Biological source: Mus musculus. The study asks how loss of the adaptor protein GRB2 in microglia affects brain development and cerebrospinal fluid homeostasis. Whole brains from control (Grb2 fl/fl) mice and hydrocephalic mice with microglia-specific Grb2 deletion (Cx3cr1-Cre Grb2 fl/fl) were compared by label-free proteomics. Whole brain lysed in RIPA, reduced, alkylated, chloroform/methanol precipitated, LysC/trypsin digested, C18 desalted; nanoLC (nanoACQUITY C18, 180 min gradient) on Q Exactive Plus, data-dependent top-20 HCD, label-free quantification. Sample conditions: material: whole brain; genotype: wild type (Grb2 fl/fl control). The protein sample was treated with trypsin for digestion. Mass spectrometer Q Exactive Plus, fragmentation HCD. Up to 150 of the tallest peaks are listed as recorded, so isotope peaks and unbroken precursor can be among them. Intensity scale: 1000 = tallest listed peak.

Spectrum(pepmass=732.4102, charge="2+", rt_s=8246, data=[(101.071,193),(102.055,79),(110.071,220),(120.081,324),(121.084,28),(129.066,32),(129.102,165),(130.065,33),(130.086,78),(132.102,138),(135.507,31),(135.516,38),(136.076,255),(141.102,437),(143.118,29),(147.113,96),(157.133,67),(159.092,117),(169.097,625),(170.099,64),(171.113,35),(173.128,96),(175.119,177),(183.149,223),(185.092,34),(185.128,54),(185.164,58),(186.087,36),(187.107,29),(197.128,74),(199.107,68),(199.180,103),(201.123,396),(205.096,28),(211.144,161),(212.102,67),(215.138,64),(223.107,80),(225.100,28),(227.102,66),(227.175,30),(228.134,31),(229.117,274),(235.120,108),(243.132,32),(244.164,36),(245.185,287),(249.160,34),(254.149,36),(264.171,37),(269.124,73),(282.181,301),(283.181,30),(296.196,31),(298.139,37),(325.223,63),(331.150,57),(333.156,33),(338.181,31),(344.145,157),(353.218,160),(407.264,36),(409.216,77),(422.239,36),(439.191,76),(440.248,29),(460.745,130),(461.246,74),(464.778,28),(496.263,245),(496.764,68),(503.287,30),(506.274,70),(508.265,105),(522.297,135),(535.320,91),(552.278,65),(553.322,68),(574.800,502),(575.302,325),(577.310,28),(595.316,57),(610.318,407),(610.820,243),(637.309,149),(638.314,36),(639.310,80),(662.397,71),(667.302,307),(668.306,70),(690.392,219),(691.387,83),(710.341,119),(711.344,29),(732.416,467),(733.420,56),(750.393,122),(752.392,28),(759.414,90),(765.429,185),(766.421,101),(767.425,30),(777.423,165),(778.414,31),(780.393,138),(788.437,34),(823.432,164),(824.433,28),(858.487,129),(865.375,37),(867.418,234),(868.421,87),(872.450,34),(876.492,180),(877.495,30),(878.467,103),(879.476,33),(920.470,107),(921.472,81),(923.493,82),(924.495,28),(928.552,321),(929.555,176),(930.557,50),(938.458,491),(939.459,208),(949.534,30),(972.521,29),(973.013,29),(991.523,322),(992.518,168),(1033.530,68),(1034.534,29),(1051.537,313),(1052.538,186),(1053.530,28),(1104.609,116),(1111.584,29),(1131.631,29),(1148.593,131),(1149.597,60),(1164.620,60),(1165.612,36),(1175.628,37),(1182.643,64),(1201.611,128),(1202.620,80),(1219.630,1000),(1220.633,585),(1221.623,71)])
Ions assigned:
y1 132.102
y2 245.185
y11 1182.643
b2 169.097
b3 282.181
b4 353.218
b5 440.248
b7 690.392
b8 777.423
b9 876.492
b10 991.523
b10^2+ 496.263
b11 1104.609
b12 1219.630
b12^2+ 610.318
y2-H2O 227.175
y11-H2O 1164.620
b3-H2O 264.171
b5-H2O 422.239
b6-H2O 535.320
b8-H2O 759.414
b9-H2O 858.487
b12-H2O 1201.611
a2 141.102
a4 325.223
a7 662.397
internal-SIH 338.181
internal-DLD 344.145
internal-ASIH 409.216
internal-HSVD 439.191
Imm-H 110.071
b2 M+1 170.099
b10^2+ M+1 496.764
b12^2+ M+1 610.820
b9 M+1 877.495
b10 M+1 992.518
b12-H2O M+1 1202.620
b12 M+1 1220.633
Assignment: APIASIHSVDLDLL
Match probability: 0.99
Mods: none | Chemical formula: C66H110N16O21 | Error: +1.8 ppm | Intensity explained: 39% | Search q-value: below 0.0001 | Species: Mus musculus | Observed mass: 1462.806 Da